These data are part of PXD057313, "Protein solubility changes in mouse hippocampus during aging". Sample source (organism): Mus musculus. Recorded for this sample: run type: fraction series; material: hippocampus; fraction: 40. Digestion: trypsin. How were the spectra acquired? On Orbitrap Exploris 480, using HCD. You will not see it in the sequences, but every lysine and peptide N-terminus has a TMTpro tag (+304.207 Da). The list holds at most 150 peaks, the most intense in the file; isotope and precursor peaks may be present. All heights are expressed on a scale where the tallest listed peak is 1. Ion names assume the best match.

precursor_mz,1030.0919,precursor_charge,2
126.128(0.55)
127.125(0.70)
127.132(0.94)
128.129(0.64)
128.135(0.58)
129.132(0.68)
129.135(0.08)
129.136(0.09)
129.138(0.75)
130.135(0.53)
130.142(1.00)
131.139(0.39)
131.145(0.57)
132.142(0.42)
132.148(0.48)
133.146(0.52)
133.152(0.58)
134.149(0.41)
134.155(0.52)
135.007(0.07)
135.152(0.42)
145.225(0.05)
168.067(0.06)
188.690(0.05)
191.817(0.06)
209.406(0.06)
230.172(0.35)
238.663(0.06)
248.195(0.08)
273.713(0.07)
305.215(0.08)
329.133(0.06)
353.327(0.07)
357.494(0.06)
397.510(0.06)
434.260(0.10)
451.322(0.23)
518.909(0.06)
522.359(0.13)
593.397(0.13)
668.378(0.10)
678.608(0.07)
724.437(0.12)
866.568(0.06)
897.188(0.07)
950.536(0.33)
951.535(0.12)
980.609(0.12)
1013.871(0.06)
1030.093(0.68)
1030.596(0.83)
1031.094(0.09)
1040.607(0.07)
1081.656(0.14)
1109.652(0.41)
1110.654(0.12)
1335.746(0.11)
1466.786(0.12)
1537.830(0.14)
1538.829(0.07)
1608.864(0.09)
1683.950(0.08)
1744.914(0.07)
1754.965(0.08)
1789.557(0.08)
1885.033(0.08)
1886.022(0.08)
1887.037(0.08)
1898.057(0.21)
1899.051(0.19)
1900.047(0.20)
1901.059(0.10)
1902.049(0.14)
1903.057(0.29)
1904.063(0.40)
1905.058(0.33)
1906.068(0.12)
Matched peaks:
mz,ion
130.14,reporter
127.13,reporter
1030.60,precursor++ M+1
129.14,reporter
127.13,reporter
1030.09,precursor++
129.13,reporter
128.13,reporter
128.14,reporter
133.15,reporter
131.15,reporter
126.13,reporter
130.14,reporter
133.15,reporter
134.16,reporter
132.15,reporter
135.15,reporter
132.14,reporter
134.15,reporter
1109.65,b4+
131.14,reporter
950.54,y6+
451.32,y1+
1081.66,a4+
1537.83,b8+
522.36,y2+
593.40,y3+
1110.65,b4+ M+1
1466.79,b7+
980.61,b3+
724.44,y4+
951.54,y6+ M+1
1335.75,b6+
434.26,b1+
668.38,b6++
1608.86,b9+
129.14,reporter
1031.09,precursor++ M+2
305.22,whole tag
129.14,reporter
1538.83,b8+ M+1
866.57,b2+
Hits:
1) EKNEPEMAAK | 0.99
Mods: only the fixed ones
Precursor mass error: +4.4 ppm
Cleavages seen: 8 of 9
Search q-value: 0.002
Order taken from the database: P5-E6